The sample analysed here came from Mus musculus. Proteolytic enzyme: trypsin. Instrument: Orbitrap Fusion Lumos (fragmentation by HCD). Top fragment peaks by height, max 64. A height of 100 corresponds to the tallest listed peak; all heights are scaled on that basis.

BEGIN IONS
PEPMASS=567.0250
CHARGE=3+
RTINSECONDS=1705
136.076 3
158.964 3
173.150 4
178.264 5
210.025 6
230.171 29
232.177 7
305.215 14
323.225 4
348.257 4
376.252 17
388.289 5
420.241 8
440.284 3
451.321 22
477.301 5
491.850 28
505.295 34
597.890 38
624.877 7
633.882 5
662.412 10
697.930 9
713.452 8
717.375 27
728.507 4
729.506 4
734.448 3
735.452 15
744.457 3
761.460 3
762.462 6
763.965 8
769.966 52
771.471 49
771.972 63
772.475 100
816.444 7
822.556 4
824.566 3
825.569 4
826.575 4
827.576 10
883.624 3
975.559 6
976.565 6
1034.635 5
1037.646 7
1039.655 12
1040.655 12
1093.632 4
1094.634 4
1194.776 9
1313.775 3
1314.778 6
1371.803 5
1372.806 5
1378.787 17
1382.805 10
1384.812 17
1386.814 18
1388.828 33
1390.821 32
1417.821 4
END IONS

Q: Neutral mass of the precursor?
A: 1698.053 Da, from (m/z − 1.00728) × 3.

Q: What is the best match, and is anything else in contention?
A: (tmtpro)-AEPDVK(tmtpro)K(tmtpro)
Certainty: 99%

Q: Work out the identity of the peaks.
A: 451.321 -> y1 | 883.624 -> y2 | 491.850 -> y3(2+) | 1194.776 -> y5 | 597.890 -> y5(2+) | 662.412 -> y6(2+) | 376.252 -> b1 | 505.295 -> b2 | 717.375 -> b4 | 816.444 -> b5 | 624.877 -> b6(2+) | 348.257 -> a1 | 477.301 -> a2 | 744.457 -> int(PDVK(tmtpro)) | 305.215 -> whole tag

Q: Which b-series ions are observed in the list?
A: b1, b2, b4, b5 and b6.

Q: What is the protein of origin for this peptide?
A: NADH dehydrogenase [ubiquinone] 1 alpha subcomplex subunit 5 (Ndufa5, Q9CPP6), residues 61 to 67.